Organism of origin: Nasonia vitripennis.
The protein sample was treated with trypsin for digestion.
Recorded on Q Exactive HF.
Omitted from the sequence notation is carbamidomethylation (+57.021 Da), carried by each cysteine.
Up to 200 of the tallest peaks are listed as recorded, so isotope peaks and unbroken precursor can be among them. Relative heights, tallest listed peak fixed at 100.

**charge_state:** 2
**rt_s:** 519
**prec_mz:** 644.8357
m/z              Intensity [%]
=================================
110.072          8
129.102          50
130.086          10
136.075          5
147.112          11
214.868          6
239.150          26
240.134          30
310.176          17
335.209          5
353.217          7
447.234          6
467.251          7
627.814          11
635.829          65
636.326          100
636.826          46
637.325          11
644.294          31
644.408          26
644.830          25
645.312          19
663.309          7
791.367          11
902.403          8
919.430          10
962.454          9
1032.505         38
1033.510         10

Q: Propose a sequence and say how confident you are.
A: QKLQQESHYK [0.99]

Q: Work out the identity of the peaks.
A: y1 147.112 | y2 310.176 | y3 447.234 | y5 663.309 | y6 791.367 | y7 919.430 | y8 1032.505 | y1-H2O 129.102 | y1-NH3 130.086 | y7-NH3 902.403 | b2-H2O 239.150 | b2-NH3 240.134 | b3-NH3 353.217 | p-H2O++ 635.829 | p-NH3++ 636.326 | imm H 110.072 | imm Y 136.075 | p-NH3++ isotope 636.826 | p-NH3++ 2nd isotope 637.325 | y8 isotope 1033.510

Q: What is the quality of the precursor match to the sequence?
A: Calc. m/z 644.8359, error -0.2 ppm.